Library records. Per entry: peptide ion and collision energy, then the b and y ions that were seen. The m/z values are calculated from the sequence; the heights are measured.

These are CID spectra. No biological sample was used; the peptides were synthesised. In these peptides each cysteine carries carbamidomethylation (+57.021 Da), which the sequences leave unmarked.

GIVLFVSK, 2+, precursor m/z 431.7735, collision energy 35
147.113=0.02 "y1"
171.113=0.24 "b2"
234.145=0.04 "y2"
270.181=0.18 "b3"
297.186=0.01 "y5++"
333.213=0.06 "y3"
346.721=0.17 "y6++"
383.265=0.13 "b4"
403.263=0.36 "y7++"
480.282=0.24 "y4"
530.334=0.04 "b5"
593.366=0.42 "y5"
629.402=0.05 "b6"
692.434=1.00 "y6"
716.434=0.05 "b7"
805.518=0.01 "y7"

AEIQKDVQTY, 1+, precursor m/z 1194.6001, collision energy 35
442.230=0.11 "b4"
570.325=0.15 "b5"
685.352=0.45 "b6"
753.378=0.31 "y6"
784.420=1.00 "b7"
881.436=0.11 "y7"
912.479=0.79 "b8"
994.520=0.34 "y8"
1013.526=0.63 "b9"
1123.563=0.01 "y9"

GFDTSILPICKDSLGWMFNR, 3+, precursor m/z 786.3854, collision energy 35
284.139=0.01 "y4++"
289.162=0.03 "y2"
320.124=0.02 "b3"
377.179=0.01 "y5++"
405.689=0.01 "y6++"
421.172=0.05 "b4"
436.230=0.14 "y3"
462.231=0.01 "y7++"
508.204=0.04 "b5"
563.261=0.01 "y9++"
567.271=0.21 "y4"
621.288=0.09 "b6"
627.308=0.04 "y10++"
674.334=0.04 "b12++"
707.324=0.08 "y11++"
717.850=0.09 "b13++"
734.372=0.20 "b7"
753.350=0.23 "y5"
774.392=0.23 "b14++"
810.372=0.47 "y6"
812.392=1.00 "y13++"
831.425=0.02 "b8"
868.934=0.70 "y14++"
895.943=0.21 "b16++"
923.456=0.06 "y7"
925.476=0.39 "y15++"
944.509=0.03 "b9"
968.992=0.28 "y16++"
1010.488=0.05 "y8"
1019.516=0.20 "y17++"
1077.030=0.15 "y18++"
1092.019=0.03 "b19++"
1125.515=0.02 "y9"
1150.564=0.01 "y19++"
1232.634=0.01 "b11"
1253.609=0.01 "y10"
1347.661=0.01 "b12"
1434.693=0.01 "b13"
1547.777=0.01 "b14"
1604.799=0.01 "b15"
1623.777=0.01 "y13"

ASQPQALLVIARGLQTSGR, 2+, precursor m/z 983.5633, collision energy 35
287.135=0.01 "b3"
319.172=0.03 "y3"
384.188=0.02 "b4"
420.220=0.13 "y4"
473.265=0.04 "y9++"
512.246=0.04 "b5"
548.279=0.17 "y5"
579.341=0.09 "y11++"
583.283=0.10 "b6"
635.883=0.15 "y12++"
653.385=0.04 "b13++"
661.363=0.21 "y6"
692.425=0.14 "y13++"
696.367=0.18 "b7"
718.384=1.00 "y7"
727.944=0.22 "y14++"
791.973=0.22 "y15++"
809.452=0.17 "b8"
824.481=0.10 "b16++"
867.997=0.18 "b17++"
874.485=0.16 "y8"
896.507=0.43 "b18++"
908.520=0.35 "b9"
945.522=0.29 "y9"
948.045=0.46 "y18++"
1021.604=0.13 "b10"
1058.607=0.14 "y10"
1092.641=0.07 "b11"
1157.675=0.20 "y11"
1248.742=0.53 "b12"
1270.759=0.15 "y12"
1305.764=0.16 "b13"
1383.843=0.06 "y13"
1418.848=0.21 "b14"
1454.880=0.07 "y14"
1546.906=0.21 "b15"
1582.939=0.01 "y15"
1647.954=0.08 "b16"
1679.991=0.07 "y16"
1734.986=0.07 "b17"
1792.008=0.31 "b18"

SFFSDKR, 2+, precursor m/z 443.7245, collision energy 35
175.119=0.09 "y1"
235.108=0.29 "b2"
253.140=0.01 "y4++"
303.214=0.78 "y2"
326.674=0.62 "y5++"
356.669=0.01 "b6++"
382.176=0.11 "b3"
400.208=0.12 "y6++"
418.241=0.07 "y3"
469.208=0.02 "b4"
505.273=0.37 "y4"
584.235=0.26 "b5"
652.341=1.00 "y5"
712.330=0.01 "b6"
799.410=0.01 "y6"